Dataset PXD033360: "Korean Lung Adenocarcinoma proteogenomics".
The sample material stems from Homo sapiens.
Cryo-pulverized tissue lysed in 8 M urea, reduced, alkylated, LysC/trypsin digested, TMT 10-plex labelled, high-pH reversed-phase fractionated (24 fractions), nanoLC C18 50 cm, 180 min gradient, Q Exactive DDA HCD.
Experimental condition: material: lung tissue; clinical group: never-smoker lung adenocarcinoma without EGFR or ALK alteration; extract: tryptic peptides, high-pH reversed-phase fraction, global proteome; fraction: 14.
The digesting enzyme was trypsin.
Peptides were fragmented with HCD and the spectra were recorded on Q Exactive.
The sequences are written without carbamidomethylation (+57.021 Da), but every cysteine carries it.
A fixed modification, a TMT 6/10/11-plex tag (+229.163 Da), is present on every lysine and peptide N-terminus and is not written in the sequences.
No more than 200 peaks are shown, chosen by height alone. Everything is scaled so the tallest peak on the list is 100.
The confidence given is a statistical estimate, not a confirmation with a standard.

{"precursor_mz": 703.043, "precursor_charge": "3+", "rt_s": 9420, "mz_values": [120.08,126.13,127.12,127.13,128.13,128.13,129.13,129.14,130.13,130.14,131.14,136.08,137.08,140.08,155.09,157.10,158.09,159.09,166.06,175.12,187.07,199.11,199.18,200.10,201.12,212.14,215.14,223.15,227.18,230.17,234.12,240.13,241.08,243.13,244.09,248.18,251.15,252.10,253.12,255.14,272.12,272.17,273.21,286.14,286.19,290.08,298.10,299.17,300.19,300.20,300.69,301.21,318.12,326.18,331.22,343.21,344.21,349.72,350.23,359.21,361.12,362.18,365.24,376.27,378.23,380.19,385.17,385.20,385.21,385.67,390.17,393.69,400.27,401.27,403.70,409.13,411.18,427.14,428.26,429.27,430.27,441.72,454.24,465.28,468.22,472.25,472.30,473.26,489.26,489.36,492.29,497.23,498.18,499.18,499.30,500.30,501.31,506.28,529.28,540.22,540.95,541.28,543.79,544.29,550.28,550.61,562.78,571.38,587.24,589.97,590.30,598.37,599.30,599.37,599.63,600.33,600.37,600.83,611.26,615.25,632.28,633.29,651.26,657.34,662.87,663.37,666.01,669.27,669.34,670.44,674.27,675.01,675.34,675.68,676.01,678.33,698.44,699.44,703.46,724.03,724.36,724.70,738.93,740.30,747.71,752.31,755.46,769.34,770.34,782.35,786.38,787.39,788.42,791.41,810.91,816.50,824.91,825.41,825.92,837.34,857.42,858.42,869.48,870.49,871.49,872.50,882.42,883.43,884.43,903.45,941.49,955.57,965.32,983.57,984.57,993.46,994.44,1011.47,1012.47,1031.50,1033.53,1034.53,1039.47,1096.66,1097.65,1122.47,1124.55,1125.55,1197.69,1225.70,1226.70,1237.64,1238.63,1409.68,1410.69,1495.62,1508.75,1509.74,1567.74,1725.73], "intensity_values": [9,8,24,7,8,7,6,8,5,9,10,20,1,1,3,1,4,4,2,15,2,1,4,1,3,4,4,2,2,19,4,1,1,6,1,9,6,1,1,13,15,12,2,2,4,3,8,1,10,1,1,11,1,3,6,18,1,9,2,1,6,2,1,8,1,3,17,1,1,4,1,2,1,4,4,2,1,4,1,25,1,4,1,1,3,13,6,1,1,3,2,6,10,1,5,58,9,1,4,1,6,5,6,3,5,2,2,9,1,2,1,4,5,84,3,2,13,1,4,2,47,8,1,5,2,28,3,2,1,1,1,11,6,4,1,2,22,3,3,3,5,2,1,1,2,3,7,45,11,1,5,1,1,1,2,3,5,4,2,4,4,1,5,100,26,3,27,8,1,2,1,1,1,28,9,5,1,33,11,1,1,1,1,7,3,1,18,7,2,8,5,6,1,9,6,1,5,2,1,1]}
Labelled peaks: y_1 +R (175.12) | y_2 +P (272.17) | y_3 +A (343.21) | y_4 +E (472.25) | y_5 +C (632.28) | y_6 +H (769.34) | y_6 2+ (385.17) | y_7 +L (882.42) | y_7 2+ (441.72) | y_8 +E (1011.47) | y_9 +L (1124.55) | y_9 2+ (562.78) | y_10 +L (1237.64) | y_12 +GD (1409.68) | y_13 +V (1508.75) | b_1 +A (301.21) | b_2 +Q (429.27) | b_3 +A (500.30) | b_4 +V (599.37) | b_5 +V (698.44) | b_6 +G (755.46) | b_7 +D (870.49) | b_8 +L (983.57) | b_9 +L (1096.66) | b_10 +E (1225.70) | y_1-NH3 (158.09) | y_2-NH3 (255.14) | y_3-NH3 (326.18) | y_4-H2O (454.24) | y_5-NH3 (615.25) | y_6-NH3 (752.31) | y_8-H2O (993.46) | y_8-NH3 (994.44) | y_8-H2O 2+ (497.23) | a_1 (273.21) | a_2 (401.27) | a_3 (472.30) | a_4 (571.38) | a_5 (670.44) | internal-VG (157.10) | internal-LL-CO (199.18) | internal-QA (200.10) | internal-LE-CO (215.14) | internal-LH-CO (223.15) | internal-LL (227.18) | internal-LE (243.13) | internal-LH (251.15) | internal-VGD (272.12) | internal-GDL (286.14) | internal-CE (290.08) | internal-HC (298.10) | internal-QAV (299.17) | internal-CEA (361.12) | internal-ELH-H2O (362.18) | internal-ELH (380.19) | internal-VGDL (385.21) | internal-HCE-H2O (409.13) | internal-LHC (411.18) | internal-HCE (427.14) | internal-HCEA (498.18) | internal-ELHC (540.22) | tag ion (230.17) | tag reporter (126.13) | tag reporter (127.12) | tag reporter (127.13) | tag reporter (128.13) | tag reporter (128.13) | tag reporter (129.13) | tag reporter (129.14) | tag reporter (130.13) | tag reporter (130.14) | tag reporter (131.14) | y_3 isotope (344.21) | y_6 2+ isotope (385.67) | b_2 isotope (430.27) | y_4 isotope (473.26) | internal-HCEA isotope (499.18) | b_3 isotope (501.31) | b_4 isotope (600.37) | y_5 isotope (633.29) | b_5 isotope (699.44) | y_6 isotope (770.34) | b_7 isotope (871.49) | b_7 2nd isotope (872.50) | y_7 isotope (883.43) | y_7 2nd isotope (884.43) | b_8 isotope (984.57) | y_8 isotope (1012.47) | y_9 isotope (1125.55) | b_10 isotope (1226.70) | y_12 isotope (1410.69)
Sequence: AQAVVGDLLELHCEAPR
Estimated probability: 0.99
Modifications: only the fixed ones; Elemental formula: C88[13C]4H152N25[15N]O28S; Matched intensity: 75%; Cleavages seen: 16 of 16; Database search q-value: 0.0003; Protein's organism: Homo sapiens; Measured neutral mass: 2106.107 Da; Order not fixed by the main ion series: none